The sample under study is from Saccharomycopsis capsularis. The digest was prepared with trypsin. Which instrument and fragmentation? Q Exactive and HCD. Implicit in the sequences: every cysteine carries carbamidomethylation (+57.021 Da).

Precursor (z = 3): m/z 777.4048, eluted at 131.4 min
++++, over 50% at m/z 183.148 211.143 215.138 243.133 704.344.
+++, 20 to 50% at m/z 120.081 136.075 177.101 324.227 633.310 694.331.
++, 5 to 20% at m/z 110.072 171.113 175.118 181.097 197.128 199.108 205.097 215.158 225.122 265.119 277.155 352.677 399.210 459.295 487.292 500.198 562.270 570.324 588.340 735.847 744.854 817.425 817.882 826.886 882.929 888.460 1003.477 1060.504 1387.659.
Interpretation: ELLPIIYTPTEGDAIAAYSHR 99%
Molecular formula: C106H164N26O33
Mass error: -1.2 ppm
Matched intensity: 87%
Bonds covered: 12 of 20
Protein: Malic enzyme (DASC09_046180, A0AAV5QQU4)
Location: 111-131
Order not shown by the fragments: E1-L2, L3-I5, I6-Y7, P9-E11, G12-D13, S19-H20
Fragment annotation: 110.072 imm H, 136.075 imm Y, 171.113 int(TP-CO), 175.118 y(1), 181.097 int(TP-H2O), 183.148 int(LP-CO), 199.108 int(TP), 211.143 int(LP), 215.138 a(2), 225.122 b(2)-H2O, 243.133 b(2), 265.119 int(YT), 277.155 int(IY), 324.227 int(LLP), 352.677 y(6)^2, 399.210 y(3), 487.292 int(PIIY), 500.198 int(PTEGD), 562.270 y(4), 588.340 int(PIIYT), 633.310 y(5), 694.331 y(13)^2, 704.344 y(6), 735.847 y(14)-H2O^2, 744.854 y(14)^2, 817.425 y(7), 817.882 y(15)-NH3^2, 882.929 y(16)^2, 888.460 y(8), 1060.504 y(10), 1387.659 y(13)